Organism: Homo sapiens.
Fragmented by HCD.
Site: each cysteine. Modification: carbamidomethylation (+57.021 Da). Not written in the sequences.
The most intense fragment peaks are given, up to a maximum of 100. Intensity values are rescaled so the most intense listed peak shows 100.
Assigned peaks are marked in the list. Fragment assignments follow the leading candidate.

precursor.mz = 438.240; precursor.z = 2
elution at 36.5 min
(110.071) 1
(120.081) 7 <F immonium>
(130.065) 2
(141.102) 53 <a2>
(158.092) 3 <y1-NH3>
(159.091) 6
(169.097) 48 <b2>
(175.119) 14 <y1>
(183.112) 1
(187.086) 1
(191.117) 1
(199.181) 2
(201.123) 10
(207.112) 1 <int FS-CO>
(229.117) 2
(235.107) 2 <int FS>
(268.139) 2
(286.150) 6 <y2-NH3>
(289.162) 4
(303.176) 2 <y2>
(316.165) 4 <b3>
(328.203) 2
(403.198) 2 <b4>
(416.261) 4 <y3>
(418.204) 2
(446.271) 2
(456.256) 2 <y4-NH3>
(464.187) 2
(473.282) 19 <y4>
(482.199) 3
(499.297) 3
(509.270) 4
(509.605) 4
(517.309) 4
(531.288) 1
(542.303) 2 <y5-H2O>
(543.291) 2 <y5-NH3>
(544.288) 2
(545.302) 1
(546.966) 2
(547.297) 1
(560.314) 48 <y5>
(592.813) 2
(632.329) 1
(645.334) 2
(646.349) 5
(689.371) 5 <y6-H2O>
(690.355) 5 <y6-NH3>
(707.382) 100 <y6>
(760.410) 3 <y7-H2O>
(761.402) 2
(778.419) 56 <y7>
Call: PAFSGLQR [99%]
Modified residues: none
Chemical formula: C39H62N12O11
Bonds covered: 7 of 7
Protein: Endonuclease V (ENDOV, Q8N8Q3)
Protein's organism: Homo sapiens
Observed mass: 874.465 Da
Residues the ladder does not order: none